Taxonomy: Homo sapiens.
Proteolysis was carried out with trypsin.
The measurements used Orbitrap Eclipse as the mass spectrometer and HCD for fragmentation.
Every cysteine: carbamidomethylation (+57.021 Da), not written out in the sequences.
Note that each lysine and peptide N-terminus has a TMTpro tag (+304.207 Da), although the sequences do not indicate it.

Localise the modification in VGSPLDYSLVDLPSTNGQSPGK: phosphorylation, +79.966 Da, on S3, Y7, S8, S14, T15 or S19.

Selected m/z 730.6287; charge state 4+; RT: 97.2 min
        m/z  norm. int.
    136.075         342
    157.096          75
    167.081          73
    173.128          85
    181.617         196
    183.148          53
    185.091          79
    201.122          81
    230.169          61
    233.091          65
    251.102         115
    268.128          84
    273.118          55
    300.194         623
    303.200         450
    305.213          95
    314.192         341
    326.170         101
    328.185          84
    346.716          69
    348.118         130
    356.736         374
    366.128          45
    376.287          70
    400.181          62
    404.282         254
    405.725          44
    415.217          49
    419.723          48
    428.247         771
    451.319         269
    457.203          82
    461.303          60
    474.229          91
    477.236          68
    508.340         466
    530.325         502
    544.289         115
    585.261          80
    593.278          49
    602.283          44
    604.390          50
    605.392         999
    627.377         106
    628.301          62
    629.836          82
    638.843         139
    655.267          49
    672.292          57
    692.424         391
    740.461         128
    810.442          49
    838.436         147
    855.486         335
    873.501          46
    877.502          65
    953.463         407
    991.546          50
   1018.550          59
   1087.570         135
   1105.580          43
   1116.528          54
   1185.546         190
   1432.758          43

The ion evidence from b3 at 628.301, b5 at 838.436 and b6 at 953.463 matches a modified S3 and not a modification on Y7. Supporting ion data: b3 at 628.301, b5 at 838.436 and b6 at 953.463. Fit: S3, not S8. There is a fit between y10^2+ at 638.843, b5 at 838.436 and b6 at 953.463 and S3, and none between y10^2+ at 638.843, b5 at 838.436 and b6 at 953.463 and S14. The peptide is VGS(+79.97)PLDYSLVDLPSTNGQSPGK, with the modification on S3.

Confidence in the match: 99%
What each peak is: y1 = 451.319 | y2 = 508.340 | y3 = 605.392 | y3^2+ = 303.200 | y4 = 692.424 | y4^2+ = 346.716 | y6 = 877.502 | y7 = 991.546 | y10^2+ = 638.843 | b1 = 404.282 | b2 = 461.303 | b3 = 628.301 | b5 = 838.436 | b6 = 953.463 | b7 = 1116.528 | y10-H2O^2+ = 629.836 | b3-H3PO4 = 530.325 | b4-H3PO4 = 627.377 | b5-H3PO4 = 740.461 | b6-H3PO4 = 855.486 | b7-H3PO4 = 1018.550 | b8-H3PO4 = 1105.580 | b8-H2O = 1185.546 | b11-H3PO4 = 1432.758 | a1 = 376.287 | a5 = 810.442 | internal-PS-CO = 157.096 | internal-PS-H2O = 167.081 | internal-SL-CO = 173.128 | internal-PS = 185.091 | internal-SL = 201.122 | internal-YS-H2O = 233.091 | internal-YS = 251.102 | internal-TNG = 273.118 | internal-PLD = 326.170 | internal-LVD = 328.185 | internal-DYS-H2O = 348.118 | internal-DYS = 366.128 | internal-PSTN = 400.181 | internal-SLVD = 415.217 | internal-PSTNG = 457.203 | internal-PSTNGQ = 585.261 | immonium Y = 136.075 | whole tag = 305.213